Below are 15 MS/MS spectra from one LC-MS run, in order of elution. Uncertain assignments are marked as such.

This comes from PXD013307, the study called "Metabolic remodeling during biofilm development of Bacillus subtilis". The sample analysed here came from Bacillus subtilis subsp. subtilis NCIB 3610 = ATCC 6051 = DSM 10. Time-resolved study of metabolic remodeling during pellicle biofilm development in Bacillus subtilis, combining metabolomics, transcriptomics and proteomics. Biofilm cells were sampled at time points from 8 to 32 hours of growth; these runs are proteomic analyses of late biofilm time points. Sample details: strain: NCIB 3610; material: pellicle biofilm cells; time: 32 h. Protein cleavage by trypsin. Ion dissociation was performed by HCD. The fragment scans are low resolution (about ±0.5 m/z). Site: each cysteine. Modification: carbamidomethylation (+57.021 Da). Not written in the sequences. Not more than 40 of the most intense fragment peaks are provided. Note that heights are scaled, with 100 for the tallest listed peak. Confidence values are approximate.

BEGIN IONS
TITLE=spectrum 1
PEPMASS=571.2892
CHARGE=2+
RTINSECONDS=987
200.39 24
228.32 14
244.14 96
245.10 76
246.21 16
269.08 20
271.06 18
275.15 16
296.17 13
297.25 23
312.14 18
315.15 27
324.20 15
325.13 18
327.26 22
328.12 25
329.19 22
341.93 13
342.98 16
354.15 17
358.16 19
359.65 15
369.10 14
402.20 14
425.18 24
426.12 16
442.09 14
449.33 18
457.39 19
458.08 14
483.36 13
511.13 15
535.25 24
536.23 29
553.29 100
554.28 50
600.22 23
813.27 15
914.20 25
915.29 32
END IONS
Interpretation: unassigned

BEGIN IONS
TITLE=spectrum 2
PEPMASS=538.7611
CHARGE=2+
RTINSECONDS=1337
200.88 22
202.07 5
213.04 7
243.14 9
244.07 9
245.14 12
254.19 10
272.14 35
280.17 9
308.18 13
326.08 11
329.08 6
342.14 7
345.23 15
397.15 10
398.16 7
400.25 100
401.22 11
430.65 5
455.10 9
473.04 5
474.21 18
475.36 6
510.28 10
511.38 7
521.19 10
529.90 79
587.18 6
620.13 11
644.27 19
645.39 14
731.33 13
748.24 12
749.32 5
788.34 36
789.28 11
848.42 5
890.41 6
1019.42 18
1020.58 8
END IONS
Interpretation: QCGSGLEAVR
Estimated confidence: 0.99
Mods: only the fixed ones
Mass error: -0.4 ppm
Organism: Bacillus subtilis
Ions assigned: {"529.90": "precursor-18^2", "788.34": "y8", "272.14": "b2-17", "644.27": "y6", "474.21": "y4", "345.23": "y3", "731.33": "y7", "789.28": "y8 M+1", "587.18": "y5", "329.08": "b3-17", "475.36": "y4 M+1", "473.04": "b5-17"}

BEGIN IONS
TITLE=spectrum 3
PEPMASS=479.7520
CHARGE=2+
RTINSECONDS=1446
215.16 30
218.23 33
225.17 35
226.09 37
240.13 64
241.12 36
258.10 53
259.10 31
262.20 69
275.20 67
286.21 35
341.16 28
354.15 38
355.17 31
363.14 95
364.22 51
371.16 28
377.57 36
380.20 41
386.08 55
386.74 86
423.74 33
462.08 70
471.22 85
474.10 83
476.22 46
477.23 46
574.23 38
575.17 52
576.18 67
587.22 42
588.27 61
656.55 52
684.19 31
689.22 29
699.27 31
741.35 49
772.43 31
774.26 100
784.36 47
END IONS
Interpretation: no reliable match

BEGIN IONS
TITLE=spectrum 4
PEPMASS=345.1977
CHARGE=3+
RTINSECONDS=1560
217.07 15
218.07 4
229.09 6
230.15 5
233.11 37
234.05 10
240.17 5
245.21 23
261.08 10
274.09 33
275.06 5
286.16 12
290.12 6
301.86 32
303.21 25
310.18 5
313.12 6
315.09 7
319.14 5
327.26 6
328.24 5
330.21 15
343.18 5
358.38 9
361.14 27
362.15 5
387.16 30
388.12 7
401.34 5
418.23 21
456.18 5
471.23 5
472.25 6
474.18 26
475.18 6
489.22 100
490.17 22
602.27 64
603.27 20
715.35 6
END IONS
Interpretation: GNFIIADRK
Estimated confidence: 0.90
Mods: none
Mass error: -0.3 ppm
Organism: Bacillus subtilis
Ions assigned: {"489.22": "y4", "602.27": "y5", "301.86": "y5^2", "303.21": "y2", "245.21": "y4^2", "490.17": "y4 M+1", "418.23": "y3", "603.27": "y5 M+1", "217.07": "b4^2", "286.16": "y2-17", "358.38": "y6^2", "715.35": "y6", "319.14": "b3"}

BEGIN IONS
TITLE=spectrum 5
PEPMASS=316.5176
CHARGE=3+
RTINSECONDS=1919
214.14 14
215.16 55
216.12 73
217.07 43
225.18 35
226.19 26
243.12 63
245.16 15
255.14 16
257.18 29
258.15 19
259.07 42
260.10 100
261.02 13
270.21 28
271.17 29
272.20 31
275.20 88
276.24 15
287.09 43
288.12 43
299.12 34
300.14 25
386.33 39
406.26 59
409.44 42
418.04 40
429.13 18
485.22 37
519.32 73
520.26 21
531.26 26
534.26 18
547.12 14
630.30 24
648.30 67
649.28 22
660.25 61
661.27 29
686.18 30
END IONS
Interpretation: IWEIMKK
Estimated confidence: 0.90
Mods: none
Mass error: -0.0 ppm
Organism: Bacillus subtilis
Ions assigned: {"260.10": "y4^2", "275.20": "y2", "519.32": "y4", "648.30": "y5", "406.26": "y3", "418.04": "y6^2", "257.18": "y2-18", "649.28": "y5 M+1", "520.26": "y4 M+1", "429.13": "b3"}

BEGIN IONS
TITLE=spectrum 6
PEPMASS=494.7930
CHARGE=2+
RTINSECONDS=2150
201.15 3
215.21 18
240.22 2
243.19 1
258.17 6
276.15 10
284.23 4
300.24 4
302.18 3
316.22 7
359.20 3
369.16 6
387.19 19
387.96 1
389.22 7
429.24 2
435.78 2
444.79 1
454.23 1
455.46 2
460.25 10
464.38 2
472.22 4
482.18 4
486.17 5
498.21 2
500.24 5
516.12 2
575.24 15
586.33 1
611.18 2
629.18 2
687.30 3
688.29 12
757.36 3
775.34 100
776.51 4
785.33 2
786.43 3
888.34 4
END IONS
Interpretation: TTVTNLLAR
Estimated confidence: 0.90
Mods: none
Mass error: +0.2 ppm
Organism: Bacillus subtilis
Ions assigned: {"500.24": "b5-17", "284.23": "b3-18", "472.22": "y4", "687.30": "y6", "302.18": "b3", "359.20": "y3"}

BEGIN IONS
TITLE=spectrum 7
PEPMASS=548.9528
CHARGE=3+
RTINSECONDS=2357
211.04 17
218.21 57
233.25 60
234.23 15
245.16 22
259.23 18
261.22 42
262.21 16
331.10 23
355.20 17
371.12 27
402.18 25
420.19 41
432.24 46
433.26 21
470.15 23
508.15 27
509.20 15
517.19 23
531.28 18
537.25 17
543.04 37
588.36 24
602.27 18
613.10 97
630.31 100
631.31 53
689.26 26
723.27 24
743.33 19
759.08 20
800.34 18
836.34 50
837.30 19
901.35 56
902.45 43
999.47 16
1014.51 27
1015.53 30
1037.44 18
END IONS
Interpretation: not identified

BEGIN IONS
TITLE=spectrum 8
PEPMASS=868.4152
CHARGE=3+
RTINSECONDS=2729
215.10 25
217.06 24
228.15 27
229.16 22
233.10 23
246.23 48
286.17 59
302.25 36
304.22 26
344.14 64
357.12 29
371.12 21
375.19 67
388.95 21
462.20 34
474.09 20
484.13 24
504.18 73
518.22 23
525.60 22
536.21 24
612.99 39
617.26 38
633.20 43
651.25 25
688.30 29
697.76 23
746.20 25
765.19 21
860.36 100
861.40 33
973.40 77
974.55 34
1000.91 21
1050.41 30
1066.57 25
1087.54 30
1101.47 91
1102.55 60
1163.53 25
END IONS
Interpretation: unidentified

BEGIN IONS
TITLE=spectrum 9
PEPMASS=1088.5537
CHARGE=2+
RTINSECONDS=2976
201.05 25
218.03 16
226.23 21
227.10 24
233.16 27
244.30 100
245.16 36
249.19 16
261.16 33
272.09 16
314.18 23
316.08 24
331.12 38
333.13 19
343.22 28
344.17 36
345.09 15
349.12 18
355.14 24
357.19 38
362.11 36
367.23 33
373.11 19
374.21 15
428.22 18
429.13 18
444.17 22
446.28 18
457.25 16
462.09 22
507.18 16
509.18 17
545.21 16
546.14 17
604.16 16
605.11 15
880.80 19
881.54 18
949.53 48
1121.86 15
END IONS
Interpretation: unknown

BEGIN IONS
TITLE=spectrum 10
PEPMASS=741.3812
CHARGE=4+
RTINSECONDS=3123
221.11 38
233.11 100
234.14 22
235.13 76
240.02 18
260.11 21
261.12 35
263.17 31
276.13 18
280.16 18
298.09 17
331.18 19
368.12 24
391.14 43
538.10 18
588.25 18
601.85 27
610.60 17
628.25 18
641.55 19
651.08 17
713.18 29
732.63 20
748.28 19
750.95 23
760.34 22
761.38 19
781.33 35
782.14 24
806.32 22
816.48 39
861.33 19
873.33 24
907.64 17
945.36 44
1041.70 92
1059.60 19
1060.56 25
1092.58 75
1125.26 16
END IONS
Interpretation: unassigned

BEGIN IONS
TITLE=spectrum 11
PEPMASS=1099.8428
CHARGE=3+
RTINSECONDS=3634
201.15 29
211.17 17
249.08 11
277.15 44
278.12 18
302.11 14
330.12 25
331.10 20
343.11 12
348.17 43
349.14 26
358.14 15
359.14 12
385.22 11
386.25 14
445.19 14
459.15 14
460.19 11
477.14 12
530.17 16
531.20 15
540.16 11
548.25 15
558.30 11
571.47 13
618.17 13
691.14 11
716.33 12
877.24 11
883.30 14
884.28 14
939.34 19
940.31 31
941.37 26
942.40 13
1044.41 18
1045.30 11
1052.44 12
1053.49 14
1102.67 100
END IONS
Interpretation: unknown

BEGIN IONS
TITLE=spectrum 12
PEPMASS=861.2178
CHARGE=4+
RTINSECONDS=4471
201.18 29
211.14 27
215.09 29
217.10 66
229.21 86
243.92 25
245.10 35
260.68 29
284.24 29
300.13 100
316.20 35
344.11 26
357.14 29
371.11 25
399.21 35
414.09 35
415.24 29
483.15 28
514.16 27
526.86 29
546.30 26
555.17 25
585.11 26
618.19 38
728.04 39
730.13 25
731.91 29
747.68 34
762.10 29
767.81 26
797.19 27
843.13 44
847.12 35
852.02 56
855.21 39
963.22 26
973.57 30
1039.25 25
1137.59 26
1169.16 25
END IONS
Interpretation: none found

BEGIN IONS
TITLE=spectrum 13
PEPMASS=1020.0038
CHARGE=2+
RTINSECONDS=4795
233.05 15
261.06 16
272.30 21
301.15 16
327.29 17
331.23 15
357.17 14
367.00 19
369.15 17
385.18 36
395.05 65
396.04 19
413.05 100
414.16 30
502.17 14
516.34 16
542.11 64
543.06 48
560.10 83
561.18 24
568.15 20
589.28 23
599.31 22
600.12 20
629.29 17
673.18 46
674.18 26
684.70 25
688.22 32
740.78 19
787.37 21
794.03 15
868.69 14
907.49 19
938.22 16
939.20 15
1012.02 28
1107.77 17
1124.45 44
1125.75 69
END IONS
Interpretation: unassigned

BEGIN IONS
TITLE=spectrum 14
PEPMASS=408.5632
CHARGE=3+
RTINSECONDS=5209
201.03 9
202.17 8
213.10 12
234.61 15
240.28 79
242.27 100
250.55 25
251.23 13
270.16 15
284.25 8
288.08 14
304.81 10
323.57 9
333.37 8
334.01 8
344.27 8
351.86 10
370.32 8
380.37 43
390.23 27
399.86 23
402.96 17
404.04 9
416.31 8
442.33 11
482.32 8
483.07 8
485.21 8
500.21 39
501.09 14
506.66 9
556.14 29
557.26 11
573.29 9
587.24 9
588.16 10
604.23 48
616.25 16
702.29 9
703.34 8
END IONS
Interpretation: no peptide assigned

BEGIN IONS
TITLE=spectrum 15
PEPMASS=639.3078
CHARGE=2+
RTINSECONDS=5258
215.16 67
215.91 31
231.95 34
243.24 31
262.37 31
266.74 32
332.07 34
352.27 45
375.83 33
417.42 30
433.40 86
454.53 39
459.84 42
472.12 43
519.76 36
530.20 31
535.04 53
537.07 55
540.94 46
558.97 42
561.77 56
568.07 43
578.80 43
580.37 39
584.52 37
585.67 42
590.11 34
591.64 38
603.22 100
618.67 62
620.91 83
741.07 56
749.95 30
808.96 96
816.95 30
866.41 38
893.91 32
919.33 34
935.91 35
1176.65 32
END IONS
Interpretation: none found